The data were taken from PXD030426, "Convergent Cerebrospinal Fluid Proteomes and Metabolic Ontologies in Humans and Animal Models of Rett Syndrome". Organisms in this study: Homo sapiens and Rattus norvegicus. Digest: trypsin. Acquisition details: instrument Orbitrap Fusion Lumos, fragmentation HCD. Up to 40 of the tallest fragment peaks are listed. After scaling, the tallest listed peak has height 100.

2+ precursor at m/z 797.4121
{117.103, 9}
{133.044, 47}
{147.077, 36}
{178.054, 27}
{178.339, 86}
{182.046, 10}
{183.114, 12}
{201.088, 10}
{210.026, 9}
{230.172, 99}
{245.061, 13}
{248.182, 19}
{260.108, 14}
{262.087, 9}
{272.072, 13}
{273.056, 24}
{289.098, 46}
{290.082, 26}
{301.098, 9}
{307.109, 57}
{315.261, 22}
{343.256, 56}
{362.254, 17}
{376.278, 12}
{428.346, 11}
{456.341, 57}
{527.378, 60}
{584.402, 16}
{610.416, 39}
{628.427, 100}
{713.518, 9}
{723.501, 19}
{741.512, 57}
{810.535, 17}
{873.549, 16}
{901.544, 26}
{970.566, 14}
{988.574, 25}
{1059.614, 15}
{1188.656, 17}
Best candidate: (+229.16)-LLATLC(+57.02)SAEVC(+57.02)Q
Confidence in the match: firm
Elemental formula: C64[13C]4H117N16[15N]O22S2 | Calculated mass: 1592.8105 Da | Share of listed intensity explained: 74% | Cleavage: one end was not made by the enzyme | Order not shown by the fragments: none
Annotation: imm. C(cam) (133.044); y1 (147.077); internal-AE (201.088); tag ion (230.172); internal-VC(+57.02) (260.108); y2-H2O (289.098); y2-NH3 (290.082); y2 (307.109); a1 (315.261); b1 (343.256); a2 (428.346); b2 (456.341); b3 (527.378); b4-H2O (610.416); b4 (628.427); a5 (713.518); b5-H2O (723.501); b5 (741.512); a6 (873.549); b6 (901.544); b7-H2O (970.566); b7 (988.574); b8 (1059.614); b9 (1188.656)